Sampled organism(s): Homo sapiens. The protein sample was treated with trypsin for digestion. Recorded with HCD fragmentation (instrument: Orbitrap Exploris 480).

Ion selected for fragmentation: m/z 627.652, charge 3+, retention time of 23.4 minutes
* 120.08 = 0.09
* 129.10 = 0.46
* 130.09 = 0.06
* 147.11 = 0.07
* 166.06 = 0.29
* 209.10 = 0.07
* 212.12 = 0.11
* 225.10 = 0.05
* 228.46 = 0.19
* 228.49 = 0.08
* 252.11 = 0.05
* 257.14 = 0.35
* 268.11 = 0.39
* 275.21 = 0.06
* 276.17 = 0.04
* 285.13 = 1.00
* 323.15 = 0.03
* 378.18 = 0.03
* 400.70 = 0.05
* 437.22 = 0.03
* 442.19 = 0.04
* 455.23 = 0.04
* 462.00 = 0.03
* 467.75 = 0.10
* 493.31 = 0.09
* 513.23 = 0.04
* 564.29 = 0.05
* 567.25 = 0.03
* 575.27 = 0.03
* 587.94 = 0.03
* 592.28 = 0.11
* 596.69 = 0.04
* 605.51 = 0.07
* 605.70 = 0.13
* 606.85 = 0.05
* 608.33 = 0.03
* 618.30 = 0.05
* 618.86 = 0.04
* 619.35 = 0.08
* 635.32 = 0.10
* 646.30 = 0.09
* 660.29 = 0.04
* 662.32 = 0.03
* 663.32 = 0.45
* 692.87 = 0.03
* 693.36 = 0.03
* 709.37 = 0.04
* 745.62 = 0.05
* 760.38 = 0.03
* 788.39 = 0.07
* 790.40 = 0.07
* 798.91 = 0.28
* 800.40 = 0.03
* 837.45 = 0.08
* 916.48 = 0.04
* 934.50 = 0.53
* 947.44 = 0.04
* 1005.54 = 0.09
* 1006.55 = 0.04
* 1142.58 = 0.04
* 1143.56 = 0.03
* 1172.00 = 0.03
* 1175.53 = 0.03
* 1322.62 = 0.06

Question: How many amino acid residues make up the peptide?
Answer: Number of residues: 17.

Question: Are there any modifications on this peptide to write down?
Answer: Nope.

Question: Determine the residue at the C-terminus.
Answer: K (lysine).

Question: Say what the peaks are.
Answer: y1 +K (147.11), y2 +K (275.21), y4 +AF (493.31), y5 +D (608.33), y8 +GAT (837.45), y9 +P (934.50), y9^2 (467.75), y10 +A (1005.54), y11 +H (1142.58), y13^2 +KN (692.87), y15^2 +PD (798.91), b2 +FH (285.13), b8 (947.44), y1-H2O (129.10), y1-NH3 (130.09), y9-H2O (916.48), y15-NH3^2 (790.40), a2 (257.14), internal HA (209.10), internal NH (252.11), internal FK (276.17), internal NHA (323.15), internal PGATD (442.19), internal PDKN (455.23), internal PGATDA (513.23), internal PDKNH (592.28), internal PDKNHA (663.32), F immonium (120.08)

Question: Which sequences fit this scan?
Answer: FHPDKNHAPGATDAFKK - 0.99